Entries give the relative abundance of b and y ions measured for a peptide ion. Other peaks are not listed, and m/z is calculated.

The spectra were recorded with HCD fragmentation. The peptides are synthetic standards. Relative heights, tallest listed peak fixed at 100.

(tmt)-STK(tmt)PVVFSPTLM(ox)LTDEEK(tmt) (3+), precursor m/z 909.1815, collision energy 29
317.2022 / 5 = b1
376.2757 / 41 = y1
388.2575 / 16 = b3++
482.2634 / 5 = y6++
486.3181 / 30 = b5++
505.3183 / 27 = y2
535.8524 / 57 = b6++
609.3865 / 73 = b7++
634.3609 / 35 = y3
652.9026 / 100 = b8++
701.4290 / 5 = b9++
711.3734 / 14 = y10++
749.3879 / 41 = y4
751.9528 / 59 = b10++
754.8894 / 5 = y11++
775.5078 / 22 = b3
808.4948 / 38 = b11++
850.4355 / 70 = y5
882.0125 / 30 = b12++
938.5546 / 8 = b13++
963.5196 / 59 = y6
971.6290 / 14 = b5
1070.6974 / 24 = b6
1110.5551 / 22 = y7
1217.7659 / 27 = b7
1304.7979 / 38 = b8
1421.7395 / 19 = y10
1502.8983 / 5 = b10
1508.7715 / 5 = y11

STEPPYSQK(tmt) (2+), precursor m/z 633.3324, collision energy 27
189.0870 / 1 = b2
318.1296 / 1 = b3
376.2757 / 2 = y1
426.2448 / 3 = y5++
474.7712 / 100 = y6++
504.3343 / 2 = y2
539.2925 / 3 = y7++
591.3663 / 5 = y3
675.2985 / 1 = b6
851.4824 / 5 = y5
948.5352 / 7 = y6

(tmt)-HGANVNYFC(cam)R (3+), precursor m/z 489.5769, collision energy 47
175.1190 / 35 = y1
184.1182 / 100 = b1++
212.6289 / 60 = b2++
248.1475 / 24 = b3++
305.1689 / 29 = b4++
335.1496 / 23 = y2
354.7032 / 2 = b5++
367.2291 / 35 = b1
380.1658 / 4 = y5++
424.2506 / 50 = b2
482.2180 / 18 = y3
495.2877 / 36 = b3
609.3306 / 33 = b4
645.2814 / 11 = y4
708.3990 / 1 = b5
759.3243 / 9 = y5

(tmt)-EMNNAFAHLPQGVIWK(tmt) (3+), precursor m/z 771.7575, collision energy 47
359.2128 / 38 = b1
376.2757 / 53 = y1
490.2533 / 24 = b2
562.3550 / 54 = y2
604.2962 / 41 = b3
675.4391 / 21 = y3
718.3391 / 91 = b4
774.5075 / 3 = y4
789.3763 / 100 = b5
831.5290 / 8 = y5
936.4446 / 50 = b6
959.5876 / 2 = y6
1007.4818 / 26 = b7
1056.6404 / 3 = y7

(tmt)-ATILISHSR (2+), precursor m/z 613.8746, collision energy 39
175.1190 / 71 = y1
262.1510 / 20 = y2
301.2073 / 51 = b1
399.2099 / 13 = y3
402.2550 / 49 = b2
483.3027 / 6 = b7++
486.2419 / 25 = y4
515.3391 / 59 = b3
526.8187 / 12 = b8++
599.3260 / 23 = y5
628.4232 / 100 = b4
712.4100 / 34 = y6
741.5072 / 60 = b5
825.4941 / 20 = y7
828.5392 / 61 = b6
926.5418 / 51 = y8
1052.6301 / 18 = b8

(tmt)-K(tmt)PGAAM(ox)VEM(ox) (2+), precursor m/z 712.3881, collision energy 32
166.0532 / 23 = y1
295.0958 / 9 = y2
394.1642 / 5 = y3
406.7733 / 10 = b4++
442.2919 / 28 = b5++
515.8096 / 87 = b6++
565.3438 / 59 = b7++
587.4281 / 97 = b1
629.8651 / 100 = b8++
741.5023 / 5 = b3
812.5394 / 12 = b4
837.3481 / 20 = y8
883.5765 / 24 = b5
1030.6119 / 16 = b6
1129.6804 / 12 = b7
1258.7230 / 6 = b8

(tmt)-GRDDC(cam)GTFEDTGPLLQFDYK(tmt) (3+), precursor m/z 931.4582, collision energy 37
222.1500 / 1 = b2++
279.6635 / 8 = b3++
287.1917 / 2 = b1
337.1770 / 28 = b4++
376.2757 / 51 = y1
417.1923 / 3 = b5++
443.2928 / 4 = b2
445.7030 / 3 = b6++
496.2269 / 7 = b7++
539.3391 / 98 = y2
558.3197 / 12 = b3
569.7610 / 10 = b8++
626.8606 / 2 = y8++
634.2823 / 25 = b9++
654.3660 / 45 = y3
655.3713 / 9 = y9++
673.3467 / 25 = b4
691.7958 / 100 = b10++
742.3197 / 18 = b11++
770.8304 / 66 = b12++
801.4344 / 60 = y4
819.3568 / 45 = b13++
875.8988 / 29 = b14++
929.4930 / 43 = y5
932.4409 / 8 = b15++
991.4465 / 4 = b7
996.4702 / 5 = b16++
1042.5770 / 26 = y6
1127.5178 / 3 = b18++
1138.5149 / 4 = b8
1155.6611 / 6 = y7
1252.7139 / 6 = y8
1267.5575 / 6 = b9
1309.7354 / 5 = y9
1382.5844 / 21 = b10
1410.7831 / 4 = y10
1483.6321 / 3 = b11
1525.8099 / 1 = y11
1540.6536 / 12 = b12
1750.7904 / 1 = b14

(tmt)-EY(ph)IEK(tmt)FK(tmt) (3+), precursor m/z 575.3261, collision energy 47
359.2128 / 100 = b1
376.2757 / 95 = y1
440.8047 / 12 = y3++
505.3260 / 18 = y4++
523.3442 / 74 = y2
561.8680 / 8 = y5++
602.2424 / 56 = b2
715.3265 / 18 = b3
844.3691 / 29 = b4
880.6021 / 3 = y3